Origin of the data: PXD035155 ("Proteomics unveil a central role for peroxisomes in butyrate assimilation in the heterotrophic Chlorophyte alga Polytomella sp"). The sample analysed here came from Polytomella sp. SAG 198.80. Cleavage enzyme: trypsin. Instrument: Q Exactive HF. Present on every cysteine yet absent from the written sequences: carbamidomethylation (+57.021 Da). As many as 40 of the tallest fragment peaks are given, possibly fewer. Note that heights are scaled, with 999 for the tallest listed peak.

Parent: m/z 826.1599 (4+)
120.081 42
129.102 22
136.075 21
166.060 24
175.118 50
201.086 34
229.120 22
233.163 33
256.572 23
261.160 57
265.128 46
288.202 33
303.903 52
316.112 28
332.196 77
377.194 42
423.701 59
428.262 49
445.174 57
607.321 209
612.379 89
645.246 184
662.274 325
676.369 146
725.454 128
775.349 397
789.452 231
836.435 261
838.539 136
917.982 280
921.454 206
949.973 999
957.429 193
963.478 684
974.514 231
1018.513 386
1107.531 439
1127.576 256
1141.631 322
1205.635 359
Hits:
1) QAFDEAIAELDSLGEESYKDSTLIM[Oxidation]QLLR	90%
PTMs: oxidation on M25; Cleavages seen: 10 of 28; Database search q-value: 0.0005; Residues the ladder does not order: Q1-A6, A8-L10, D11-L13, E15-K19, D20-L23, M25-L27
Fragment annotation: 120.081 (Imm-F), 136.075 (Imm-Y), 175.118 (y(1)+), 288.202 (y(2)+), 645.246 (b(6)-NH3+), 662.274 (b(6)+), 676.369 (y(5)+), 725.454 (y(6)-CH4SO+), 775.349 (b(7)+), 789.452 (y(6)+), 838.539 (y(7)-CH4SO+), 921.454 (y(15)++), 949.973 (y(16)++), 1107.531 (y(19)++), 1141.631 (y(10)-CH4SO+), 1205.635 (y(10)+)